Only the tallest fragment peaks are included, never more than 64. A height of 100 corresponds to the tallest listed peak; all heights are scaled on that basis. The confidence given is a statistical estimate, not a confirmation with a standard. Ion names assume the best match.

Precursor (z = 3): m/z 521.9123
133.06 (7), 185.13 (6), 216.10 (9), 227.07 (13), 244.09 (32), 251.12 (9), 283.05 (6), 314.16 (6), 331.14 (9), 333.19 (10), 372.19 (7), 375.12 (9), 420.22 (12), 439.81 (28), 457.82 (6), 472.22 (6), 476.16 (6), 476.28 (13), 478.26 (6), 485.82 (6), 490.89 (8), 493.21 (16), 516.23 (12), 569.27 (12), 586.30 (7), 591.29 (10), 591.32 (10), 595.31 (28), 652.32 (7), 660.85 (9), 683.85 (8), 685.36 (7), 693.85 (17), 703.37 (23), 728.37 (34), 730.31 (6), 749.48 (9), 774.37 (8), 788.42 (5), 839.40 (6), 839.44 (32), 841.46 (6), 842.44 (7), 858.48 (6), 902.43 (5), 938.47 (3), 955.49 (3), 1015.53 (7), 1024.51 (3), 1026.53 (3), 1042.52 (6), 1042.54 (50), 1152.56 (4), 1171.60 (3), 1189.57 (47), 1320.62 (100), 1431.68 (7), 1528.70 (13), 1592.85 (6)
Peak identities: {"476.28": "y4", "591.32": "y5", "728.37": "y6", "841.46": "y7", "955.49": "y8", "478.26": "y8^2", "1042.52": "y9", "1189.57": "y10", "595.31": "y10^2", "1320.62": "y11", "244.09": "b2", "938.47": "y8-NH3", "1024.51": "y9-H2O", "1171.60": "y10-H2O", "586.30": "y10-H2O^2", "652.32": "y11-NH3^2", "1431.68": "y12-NH3", "227.07": "b2-NH3", "216.10": "a2", "516.23": "p-NH3^3"}
Candidates, best first:
1. DQMFSNLHDLTSR 99%
Modifications: none
Molecular formula: C65H102N20O23S
Explained intensity: 46%
Source protein: Major egg antigen (D915_003450, A0A4E0S249)
Taxon: Fasciola hepatica
Precursor neutral mass: 1562.715 Da
Order not shown by the fragments: D1-Q2, L10-R13

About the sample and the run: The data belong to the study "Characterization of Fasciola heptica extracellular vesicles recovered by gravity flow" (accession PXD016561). Source organism: Fasciola hepatica. The sample: material: extracellular vesicles from excretory-secretory products; time: adult stage, 5 h culture; extract: gravity flow dialysis isolation. Digestion enzyme: trypsin.